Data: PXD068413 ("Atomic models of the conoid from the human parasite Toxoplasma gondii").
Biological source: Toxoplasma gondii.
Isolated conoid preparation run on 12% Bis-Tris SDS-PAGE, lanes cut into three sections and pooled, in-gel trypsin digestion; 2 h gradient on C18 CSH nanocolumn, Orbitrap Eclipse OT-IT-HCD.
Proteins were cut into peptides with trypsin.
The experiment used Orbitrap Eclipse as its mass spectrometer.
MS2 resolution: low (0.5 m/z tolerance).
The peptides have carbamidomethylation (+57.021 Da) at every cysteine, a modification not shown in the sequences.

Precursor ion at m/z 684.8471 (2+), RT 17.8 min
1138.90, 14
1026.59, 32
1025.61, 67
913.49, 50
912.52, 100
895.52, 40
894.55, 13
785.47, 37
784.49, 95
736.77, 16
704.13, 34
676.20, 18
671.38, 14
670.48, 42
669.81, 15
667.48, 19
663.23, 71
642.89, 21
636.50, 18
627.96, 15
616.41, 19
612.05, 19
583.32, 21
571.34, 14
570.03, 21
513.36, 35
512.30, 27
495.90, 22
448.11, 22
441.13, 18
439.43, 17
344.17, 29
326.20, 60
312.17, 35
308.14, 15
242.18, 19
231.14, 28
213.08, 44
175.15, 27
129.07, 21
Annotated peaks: {"y(1)": 175.15, "y(2)": 312.17, "y(3)": 441.13, "y(4)": 512.30, "y(5)": 583.32, "y(6)": 670.48, "y(7)": 784.49, "y(8)": 912.52, "y(9)": 1025.61, "y(9)²⁺": 513.36, "y(10)²⁺": 570.03, "b(2)": 231.14, "b(3)": 344.17, "y(8)-H2O": 894.55, "b(2)-H2O": 213.08, "b(3)-H2O": 326.20, "b(4)-H2O": 439.43, "precursor-H2O²⁺": 676.20, "y(6) 13C": 671.38, "y(7) 13C": 785.47, "y(8) 13C": 913.49, "y(9) 13C": 1026.59}
Shortlist:
  ETILQNSAAEHR (99%)
Modified residues: none; Formula: C56H93N19O21; Calculated mass: 1367.6793 Da; Mass error: +0.2 ppm; Cleavages seen: 10 of 11; Taxon: Toxoplasma gondii; Measured neutral mass: 1367.680 Da